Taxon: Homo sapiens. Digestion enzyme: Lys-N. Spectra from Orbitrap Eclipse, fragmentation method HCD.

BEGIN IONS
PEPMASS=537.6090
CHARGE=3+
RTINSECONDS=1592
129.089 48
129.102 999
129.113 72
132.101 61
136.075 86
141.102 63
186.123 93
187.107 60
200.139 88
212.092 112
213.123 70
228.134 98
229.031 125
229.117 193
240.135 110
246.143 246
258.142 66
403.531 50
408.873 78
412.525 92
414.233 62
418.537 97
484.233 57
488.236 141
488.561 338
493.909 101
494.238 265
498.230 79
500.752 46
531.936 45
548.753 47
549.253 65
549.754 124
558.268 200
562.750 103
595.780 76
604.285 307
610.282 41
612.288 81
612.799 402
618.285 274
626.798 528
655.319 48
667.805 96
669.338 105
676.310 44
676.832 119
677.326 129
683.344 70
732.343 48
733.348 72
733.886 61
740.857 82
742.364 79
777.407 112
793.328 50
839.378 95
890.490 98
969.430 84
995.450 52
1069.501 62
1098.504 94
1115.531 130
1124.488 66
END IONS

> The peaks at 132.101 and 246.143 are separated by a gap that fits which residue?
A gap of 114.042 fits asparagine (N), residue mass 114.043.

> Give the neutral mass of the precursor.
1609.805 Da, where the mass equals 3 times (m/z − 1.00728).

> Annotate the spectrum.
y1 132.10
y2 246.14
y9 1069.50
b2 258.14
b4 414.23
b9²⁺ 500.75
b10 1115.53
b10²⁺ 558.27
b11²⁺ 626.80
b12²⁺ 683.34
y2-H2O 228.13
y2-NH3 229.12
y13-NH3²⁺ 733.35
b2-H2O 240.14
b10-NH3 1098.50
b10-NH3²⁺ 549.75
b11-NH3²⁺ 618.29
p-NH3³⁺ 531.94

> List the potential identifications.
KEGVKTENNDHINL
Confidence in the match: very high